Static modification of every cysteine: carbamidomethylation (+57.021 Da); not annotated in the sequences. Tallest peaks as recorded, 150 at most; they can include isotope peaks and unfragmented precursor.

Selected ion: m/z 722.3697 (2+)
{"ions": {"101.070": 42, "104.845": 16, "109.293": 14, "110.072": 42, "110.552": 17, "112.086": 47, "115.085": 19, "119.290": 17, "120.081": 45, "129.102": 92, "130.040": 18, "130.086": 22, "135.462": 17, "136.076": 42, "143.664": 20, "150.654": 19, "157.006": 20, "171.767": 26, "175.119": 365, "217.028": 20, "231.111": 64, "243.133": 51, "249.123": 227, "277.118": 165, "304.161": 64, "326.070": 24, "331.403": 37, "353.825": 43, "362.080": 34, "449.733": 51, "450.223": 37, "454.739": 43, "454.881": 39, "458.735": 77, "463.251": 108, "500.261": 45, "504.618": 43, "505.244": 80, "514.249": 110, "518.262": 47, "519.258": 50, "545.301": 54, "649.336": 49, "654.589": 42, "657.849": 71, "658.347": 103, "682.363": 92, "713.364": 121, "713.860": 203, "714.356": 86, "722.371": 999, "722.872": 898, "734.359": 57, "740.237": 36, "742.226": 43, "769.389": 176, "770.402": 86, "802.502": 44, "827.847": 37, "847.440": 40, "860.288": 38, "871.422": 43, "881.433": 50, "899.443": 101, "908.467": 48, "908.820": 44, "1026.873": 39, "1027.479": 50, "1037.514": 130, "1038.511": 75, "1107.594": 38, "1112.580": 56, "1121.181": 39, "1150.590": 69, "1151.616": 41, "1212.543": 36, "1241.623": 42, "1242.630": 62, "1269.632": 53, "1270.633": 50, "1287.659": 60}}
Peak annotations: 175.119 y1 +R | 304.161 y2 +E | 545.301 y4 +QI | 682.363 y5 +H | 769.389 y6 +S | 463.251 y7++ +R | 657.849 y10++ +FIE | 277.118 b2 +EF | 899.443 b7 | 450.223 b7++ | 1027.479 b8 +Q | 514.249 b8++ | 1269.632 b10 +IE | 908.467 y7-NH3 | 454.739 y7-NH3++ | 1037.514 y8-NH3 | 519.258 y8-NH3++ | 1150.590 y9-NH3 | 649.336 y10-NH3++ | 881.433 b7-H2O | 505.244 b8-H2O++ | 249.123 a2 | 1241.623 a10 | 713.364 p-H2O++ | 713.860 p-NH3++ | 722.371 p++ | 243.133 internal-IE | 101.070 imm Q | 110.072 imm H | 112.086 imm R-NH3 | 120.081 imm F | 658.347 y10++ 13C | 714.356 p-NH3++ 13C | 722.872 p++ 13C | 1038.511 y8-NH3 13C | 1242.630 a10 13C | 1270.633 b10 13C
Candidate peptides: {"EFIERSHQIER": "99%"}
Modifications: none
Calculated mass: 1442.7266 Da
Mass error: -1.2 ppm
Backbone bonds with an ion: 9 of 10
Observed mass: 1442.725 Da
Residues the ladder does not order: I3-E4

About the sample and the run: Sample details: run type: standard. Peptides were fragmented with HCD. These are synthetic peptides, not a digest.